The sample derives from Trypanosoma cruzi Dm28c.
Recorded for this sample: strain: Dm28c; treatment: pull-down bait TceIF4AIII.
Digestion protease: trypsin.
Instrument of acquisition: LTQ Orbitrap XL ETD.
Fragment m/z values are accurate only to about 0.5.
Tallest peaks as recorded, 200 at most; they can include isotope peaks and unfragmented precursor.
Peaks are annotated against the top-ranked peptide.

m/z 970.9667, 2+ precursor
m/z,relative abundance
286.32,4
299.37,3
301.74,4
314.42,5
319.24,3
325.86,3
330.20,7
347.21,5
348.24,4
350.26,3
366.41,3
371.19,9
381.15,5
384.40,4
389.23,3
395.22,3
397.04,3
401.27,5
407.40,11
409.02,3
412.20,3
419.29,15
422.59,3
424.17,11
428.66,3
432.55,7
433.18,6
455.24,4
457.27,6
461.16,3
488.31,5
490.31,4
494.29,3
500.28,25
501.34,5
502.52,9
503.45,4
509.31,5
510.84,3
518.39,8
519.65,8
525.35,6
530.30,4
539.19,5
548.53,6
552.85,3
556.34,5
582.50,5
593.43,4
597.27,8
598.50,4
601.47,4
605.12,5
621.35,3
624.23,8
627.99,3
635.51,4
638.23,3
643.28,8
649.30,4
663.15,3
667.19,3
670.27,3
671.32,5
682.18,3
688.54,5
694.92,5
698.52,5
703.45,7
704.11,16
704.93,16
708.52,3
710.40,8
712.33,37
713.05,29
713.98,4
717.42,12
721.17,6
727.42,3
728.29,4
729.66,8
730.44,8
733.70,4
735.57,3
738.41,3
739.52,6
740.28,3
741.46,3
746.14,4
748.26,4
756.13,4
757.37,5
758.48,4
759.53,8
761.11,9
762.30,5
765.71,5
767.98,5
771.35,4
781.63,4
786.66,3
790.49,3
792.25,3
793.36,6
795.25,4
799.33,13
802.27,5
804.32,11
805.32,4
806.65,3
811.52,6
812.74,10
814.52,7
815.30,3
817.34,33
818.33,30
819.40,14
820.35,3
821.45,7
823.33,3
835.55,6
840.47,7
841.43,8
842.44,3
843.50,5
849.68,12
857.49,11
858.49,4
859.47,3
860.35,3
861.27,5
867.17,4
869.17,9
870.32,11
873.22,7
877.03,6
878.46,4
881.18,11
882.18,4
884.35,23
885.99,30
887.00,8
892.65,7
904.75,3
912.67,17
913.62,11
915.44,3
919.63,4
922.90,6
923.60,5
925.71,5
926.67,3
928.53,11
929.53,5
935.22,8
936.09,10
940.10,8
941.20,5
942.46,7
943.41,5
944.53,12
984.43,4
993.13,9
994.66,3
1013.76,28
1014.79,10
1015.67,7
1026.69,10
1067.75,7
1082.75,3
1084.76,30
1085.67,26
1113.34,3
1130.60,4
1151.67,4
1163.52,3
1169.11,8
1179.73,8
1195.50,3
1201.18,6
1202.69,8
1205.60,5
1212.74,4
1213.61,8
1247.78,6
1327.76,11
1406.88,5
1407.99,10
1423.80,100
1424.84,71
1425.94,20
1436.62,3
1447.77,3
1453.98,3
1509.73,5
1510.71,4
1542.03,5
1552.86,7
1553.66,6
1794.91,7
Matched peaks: 319.24: y3, 371.19: b4-H2O, 432.55: y4, 500.28: b5-H2O, 501.34: b5-H2O 13C, 518.39: b5, 710.40: y6, 712.33: b7-NH3 or y13 2+, 729.66: b7, 811.52: y7, 840.47: b8-NH3, 857.49: b8, 858.49: b8 13C, 885.99: y16 2+, 912.67: y8, 913.62: y8 13C, 928.53: b9, 929.53: b9 13C, 1013.76: y9, 1014.79: y9 13C, 1084.76: y10, 1085.67: y10 13C, 1130.60: b11, 1212.74: y11, 1213.61: b12-H2O, 1423.80: y13, 1424.84: y13 13C, 1509.73: b14, 1510.71: b14 13C, 1552.86: y14, 1553.66: y14 13C, 1794.91: b17
Shortlist:
#1 AVSMEPNQATTTYDLTAK | 0.99
Precursor mass error: -0.4 ppm
Matched intensity: 34%
Backbone bonds with an ion: 12 of 17
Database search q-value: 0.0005
Observed mass: 1939.919 Da